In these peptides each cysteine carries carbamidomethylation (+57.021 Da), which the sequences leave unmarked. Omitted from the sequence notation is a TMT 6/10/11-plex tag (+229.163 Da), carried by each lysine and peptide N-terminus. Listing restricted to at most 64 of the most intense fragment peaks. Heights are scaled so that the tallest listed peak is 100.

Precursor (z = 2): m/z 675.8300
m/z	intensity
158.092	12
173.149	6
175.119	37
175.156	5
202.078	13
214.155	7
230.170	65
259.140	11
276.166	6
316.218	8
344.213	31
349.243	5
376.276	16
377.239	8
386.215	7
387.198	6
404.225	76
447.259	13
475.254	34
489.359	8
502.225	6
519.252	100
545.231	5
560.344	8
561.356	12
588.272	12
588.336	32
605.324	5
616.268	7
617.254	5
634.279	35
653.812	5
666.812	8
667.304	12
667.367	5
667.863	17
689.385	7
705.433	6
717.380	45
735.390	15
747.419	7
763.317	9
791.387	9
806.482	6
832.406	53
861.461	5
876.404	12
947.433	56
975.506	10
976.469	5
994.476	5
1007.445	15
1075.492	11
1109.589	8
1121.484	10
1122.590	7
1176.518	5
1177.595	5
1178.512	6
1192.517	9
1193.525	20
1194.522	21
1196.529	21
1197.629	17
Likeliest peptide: NMLEN[Deamidated]DQTR 99%
Calculated mass: 1349.6448 Da
Mass error: +0.5 ppm
Matched intensity: 67%
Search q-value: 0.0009
Measured neutral mass: 1349.645 Da
Residues whose order the peaks leave open: none
Ions assigned: {"y1-NH3": 158.09, "y1": 175.12, "intact tag": 230.17, "y2-NH3": 259.14, "y2": 276.17, "a1": 316.22, "b1": 344.21, "y3-H2O": 386.22, "y3-NH3": 387.20, "y3": 404.23, "a2": 447.26, "b2": 475.25, "y4-NH3": 502.23, "y4": 519.25, "a3": 560.34, "b3": 588.34, "y5-H2O": 616.27, "y5-NH3": 617.25, "y5": 634.28, "a4": 689.39, "b4": 717.38, "y6": 763.32, "b5": 832.41, "y7": 876.40, "b6": 947.43, "y8": 1007.45, "b7": 1075.49}

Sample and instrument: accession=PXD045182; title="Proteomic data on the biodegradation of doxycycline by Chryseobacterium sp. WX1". The biological material was derived from Chryseobacterium sp. P567. The protease used was trypsin. Tandem mass spectra were obtained on Orbitrap Exploris 480 by means of HCD fragmentation.